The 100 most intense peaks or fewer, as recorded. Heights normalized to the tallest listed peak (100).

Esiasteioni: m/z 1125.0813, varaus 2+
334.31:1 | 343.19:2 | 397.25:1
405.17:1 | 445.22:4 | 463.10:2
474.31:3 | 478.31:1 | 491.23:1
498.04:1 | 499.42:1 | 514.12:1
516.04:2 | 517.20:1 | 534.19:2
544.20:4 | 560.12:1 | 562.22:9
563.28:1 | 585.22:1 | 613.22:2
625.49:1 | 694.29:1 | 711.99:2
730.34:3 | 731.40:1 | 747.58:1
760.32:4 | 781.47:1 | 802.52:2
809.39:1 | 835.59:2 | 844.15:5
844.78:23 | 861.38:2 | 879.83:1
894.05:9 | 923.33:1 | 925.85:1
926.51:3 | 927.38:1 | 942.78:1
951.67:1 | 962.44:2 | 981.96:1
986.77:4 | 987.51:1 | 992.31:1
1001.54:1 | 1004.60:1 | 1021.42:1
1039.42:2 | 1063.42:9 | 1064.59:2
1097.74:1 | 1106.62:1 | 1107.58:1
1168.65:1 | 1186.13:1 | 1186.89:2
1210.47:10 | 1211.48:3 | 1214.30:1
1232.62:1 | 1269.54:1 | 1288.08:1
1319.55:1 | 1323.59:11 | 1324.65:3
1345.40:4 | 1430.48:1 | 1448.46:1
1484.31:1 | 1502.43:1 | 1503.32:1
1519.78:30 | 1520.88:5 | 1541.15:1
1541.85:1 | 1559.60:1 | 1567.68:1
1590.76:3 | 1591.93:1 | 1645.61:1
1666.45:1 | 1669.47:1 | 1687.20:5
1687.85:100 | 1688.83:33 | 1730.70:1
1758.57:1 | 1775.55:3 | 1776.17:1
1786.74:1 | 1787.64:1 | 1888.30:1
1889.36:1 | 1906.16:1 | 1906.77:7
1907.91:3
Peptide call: EFADVPAPVLFTTNC(+57.02)IMPVK
Estimated confidence: 90%
Next best: nothing close
Mass error: +9.3 ppm
Explained intensity: 75%
Cleavages seen: 9 of 19
Precursor neutral mass: 2248.148 Da
Order taken from the database: E1-D4, P8-V9, T12-I16, P18-K20
Interpreted peaks:
m/z 343.19: y3+
m/z 474.31: y4+
m/z 1063.42: y9+
m/z 1210.47: y10+
m/z 1323.59: y11+
m/z 1519.78: y13+
m/z 760.32: y13++
m/z 1590.76: y14+
m/z 1687.85: y15+
m/z 844.78: y15++
m/z 894.05: y16++
m/z 562.22: b5+
m/z 926.51: b9+
m/z 1906.77: b17+
m/z 445.22: b4-H2O+
m/z 544.20: b5-H2O+
m/z 534.19: a5+
m/z 563.28: b5+ iso1
m/z 927.38: b9+ iso1
m/z 1064.59: y9+ iso1
m/z 1211.48: y10+ iso1
m/z 1324.65: y11+ iso1
m/z 1520.88: y13+ iso1
m/z 1591.93: y14+ iso1
m/z 1688.83: y15+ iso1
m/z 1907.91: b17+ iso1

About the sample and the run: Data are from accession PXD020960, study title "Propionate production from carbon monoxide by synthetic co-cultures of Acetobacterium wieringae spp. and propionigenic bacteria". The study's record names Acetobacterium wieringae and Anaerotignum neopropionicum DSM 3847. Recorded for this sample: strain: Acetobacterium wieringae strain JM + Anaerotignum neopropionicum DSM 3847; material: cell pellet; treatment: carbon monoxide with 20 mM acetate; medium: basal medium with 1 mM formate, 0.1 g/L yeast extract, 20 mM acetate, CO/N2/CO2 (50:30:20) headspace; time: day 15; extract: SDS lysate, in-gel trypsin digest; fraction: gel slice 2. The protease here was trypsin. MS2 spectra: CID, acquired on LTQ Orbitrap. Fragment tolerance: 0.5 m/z.